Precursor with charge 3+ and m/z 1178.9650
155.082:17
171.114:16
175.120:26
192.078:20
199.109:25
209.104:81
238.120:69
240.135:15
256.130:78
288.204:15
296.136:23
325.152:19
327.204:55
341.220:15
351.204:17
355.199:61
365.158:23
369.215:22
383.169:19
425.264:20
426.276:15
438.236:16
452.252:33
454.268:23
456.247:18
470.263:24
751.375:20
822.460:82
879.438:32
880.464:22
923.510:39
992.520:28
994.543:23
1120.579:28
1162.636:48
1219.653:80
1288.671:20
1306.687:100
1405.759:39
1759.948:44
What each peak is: {"y1 +R": 175.120, "y2 +L": 288.204, "y3 +H": 425.264, "y7": 822.460, "y8 +T": 923.510, "y9 +A": 994.543, "y11 +PA": 1162.636, "y14 +VSG": 1405.759, "y18": 1759.948, "b2 +AH": 209.104, "b3 +S": 296.136, "b4 +S": 383.169, "b8": 751.375, "b9 +Q": 879.438, "b10 +L": 992.520, "b12 +GA": 1120.579, "b13 +V": 1219.653, "b14 +S": 1306.687, "b4-H2O": 365.158, "b14-H2O": 1288.671, "internal-PG": 155.082, "internal-LG": 171.114, "internal-TP": 199.109, "internal-SPA-H2O": 238.120, "internal-PAA": 240.135, "internal-SPA": 256.130, "internal-LGAV": 341.220, "internal-AVSP": 355.199, "internal-PASL": 369.215, "internal-PAATP": 438.236, "internal-PTGVV": 454.268, "internal-PGTLT": 470.263}
Best candidate: AHSSPASLQLGAVSPGTLTPTGVVSGPAATPTAQHLR
ID confidence: 0.98
Also possible: nothing close
PTMs: none
Formula: C153H252N46O50
Calculated monoisotopic mass: 3533.8590 Da
Precursor error: +4.0 ppm
Explained intensity: 85%
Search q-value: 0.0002
Protein: Transcriptional coactivator YAP1 (YAP1, P46937)
Species: Homo sapiens
Stretches of unproven order: A1-H2, P5-L8, G11-A12, P15-T19, P20-V23, V24-G26, P27-A28, P31-Q34

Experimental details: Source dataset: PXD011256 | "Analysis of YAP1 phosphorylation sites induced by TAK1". Sample origin: Homo sapiens. The study maps YAP residues phosphorylated by the kinase TAK1. Flag-tagged YAP was immunoprecipitated from HEK293T cells co-transfected with HA-tagged wild-type TAK1 or a kinase-dead TAK1 mutant, and its phosphorylation sites were compared by LC-MS/MS. Experimental condition: strain: HEK293T; material: cells; genotype: Flag-YAP with HA-TAK1 kinase-dead overexpression; extract: anti-Flag immunoprecipitate (YAP). Protein digestion was performed with trypsin. Spectra were recorded on LTQ Orbitrap Elite using HCD fragmentation.